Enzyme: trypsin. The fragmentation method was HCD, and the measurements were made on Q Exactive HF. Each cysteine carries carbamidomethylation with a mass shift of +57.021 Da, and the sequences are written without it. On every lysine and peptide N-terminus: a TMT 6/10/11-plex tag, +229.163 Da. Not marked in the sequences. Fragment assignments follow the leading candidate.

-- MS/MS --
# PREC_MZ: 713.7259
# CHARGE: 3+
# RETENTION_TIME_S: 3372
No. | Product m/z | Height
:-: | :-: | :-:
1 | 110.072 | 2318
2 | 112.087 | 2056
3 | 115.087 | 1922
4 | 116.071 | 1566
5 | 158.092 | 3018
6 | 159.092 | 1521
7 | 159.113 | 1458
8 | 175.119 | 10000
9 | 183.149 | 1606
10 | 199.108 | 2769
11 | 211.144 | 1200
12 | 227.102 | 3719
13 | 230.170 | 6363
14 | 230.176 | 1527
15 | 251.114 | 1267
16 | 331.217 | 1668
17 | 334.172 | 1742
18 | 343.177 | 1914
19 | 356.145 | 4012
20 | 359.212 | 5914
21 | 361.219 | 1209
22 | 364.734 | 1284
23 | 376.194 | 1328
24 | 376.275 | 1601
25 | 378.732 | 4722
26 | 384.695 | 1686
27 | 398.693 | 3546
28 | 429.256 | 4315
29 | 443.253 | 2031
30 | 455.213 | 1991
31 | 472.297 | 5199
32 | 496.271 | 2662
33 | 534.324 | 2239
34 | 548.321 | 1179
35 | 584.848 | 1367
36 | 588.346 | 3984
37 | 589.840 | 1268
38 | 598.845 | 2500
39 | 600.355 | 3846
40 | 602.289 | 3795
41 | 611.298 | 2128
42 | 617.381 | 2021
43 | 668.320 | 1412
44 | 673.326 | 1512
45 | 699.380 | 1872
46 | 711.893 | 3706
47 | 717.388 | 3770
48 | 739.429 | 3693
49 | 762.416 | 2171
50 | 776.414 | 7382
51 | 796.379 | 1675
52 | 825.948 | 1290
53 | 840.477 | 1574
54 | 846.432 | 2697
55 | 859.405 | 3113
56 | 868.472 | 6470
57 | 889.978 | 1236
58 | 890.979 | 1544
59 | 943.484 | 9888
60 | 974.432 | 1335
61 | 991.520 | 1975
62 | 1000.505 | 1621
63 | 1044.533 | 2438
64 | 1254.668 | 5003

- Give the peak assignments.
  175.12: y_1, 361.22: y_3, 588.35: y_5, 717.39: y_6, 846.43: y_7, 943.48: y_8, 1044.53: y_9, 1254.67: y_11, 890.98: y_15++, 359.21: b_1, 472.30: b_2, 600.36: b_3, 378.73: b_4++, 443.25: b_5++, 548.32: b_7++, 598.85: b_8++, 711.89: b_10++, 776.41: b_11++, 825.95: b_12++, 889.98: b_13++, 158.09: y_1-NH3, 699.38: y_6-H2O, 739.43: b_4-NH3, 868.47: b_5-NH3, 589.84: b_8-H2O++, 331.22: a_1, 183.15: int. PL-CO, 199.11: int. TP, 211.14: int. PL, 227.10: int. EP, 356.15: int. PEE, 455.21: int. PEEV, 112.09: immonium R-NH3, 230.17: whole tag

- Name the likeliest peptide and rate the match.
  ELQREPLTPEEVQSVR
Probability: 99%
Alternative assignments: none

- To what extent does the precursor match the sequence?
  The theoretical m/z is 713.7251, which gives an error of +1.1 ppm.

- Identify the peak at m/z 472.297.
  The signal at m/z 472.297 corresponds to b_2, namely the first 2 residues (EL), charge 1+.

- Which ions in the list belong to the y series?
  y1, y3, y5, y6, y7, y8, y9, y11 and y15.

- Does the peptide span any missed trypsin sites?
  1; cleavage was missed after R4.